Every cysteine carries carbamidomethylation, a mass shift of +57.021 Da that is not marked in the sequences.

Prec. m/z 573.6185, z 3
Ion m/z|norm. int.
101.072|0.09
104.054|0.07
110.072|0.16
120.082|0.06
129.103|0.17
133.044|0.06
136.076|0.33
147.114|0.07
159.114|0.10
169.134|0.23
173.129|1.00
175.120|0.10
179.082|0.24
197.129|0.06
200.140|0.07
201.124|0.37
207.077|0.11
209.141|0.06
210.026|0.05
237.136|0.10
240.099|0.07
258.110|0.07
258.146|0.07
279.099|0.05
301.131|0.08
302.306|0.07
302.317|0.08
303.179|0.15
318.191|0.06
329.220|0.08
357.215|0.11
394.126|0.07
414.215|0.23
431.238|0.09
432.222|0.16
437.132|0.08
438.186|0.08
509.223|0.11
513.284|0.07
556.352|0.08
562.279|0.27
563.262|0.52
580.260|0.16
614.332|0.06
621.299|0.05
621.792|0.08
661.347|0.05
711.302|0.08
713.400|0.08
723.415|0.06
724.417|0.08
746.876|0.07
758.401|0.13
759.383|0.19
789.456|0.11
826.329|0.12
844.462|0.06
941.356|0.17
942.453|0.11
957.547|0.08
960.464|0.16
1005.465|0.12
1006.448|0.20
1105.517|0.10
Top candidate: TVLYHVSCPVMQ[+0.9840]AGR
Conf.: moderate
Neutral mass: 1717.834 Da
Assignments: 173.13 (a(2)) | 563.26 (y(5)) | 201.12 (b(2)) | 136.08 (imm. Y) | 414.22 (int(LYH)) | 169.13 (int(PV-CO)) | 1006.45 (y(9)) | 759.38 (y(7)) | 110.07 (imm. H) | 432.22 (y(4)) | 960.46 (b(8)) | 303.18 (y(3)) | 942.45 (b(8)-H2O) | 175.12 (y(1)) | 237.14 (int(HV)) | 1105.52 (y(10)) | 713.40 (b(6)) | 621.79 (y(11)++) | 301.13 (int(YH)) | 258.11 (int(Q[+0.9840]AG)) | 513.28 (int(VLYH)) | 104.05 (imm. M) | 197.13 (int(PV)) | 133.04 (imm. C(cam)) | 614.33 (b(5)) | 209.14 (int(HV-CO))

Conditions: In terms of species, the sample is from Bos taurus. Conditions of this sample: material: in vitro matured oocytes (pool of 200). Peptides were generated by digestion with trypsin. Instrument: Q Exactive.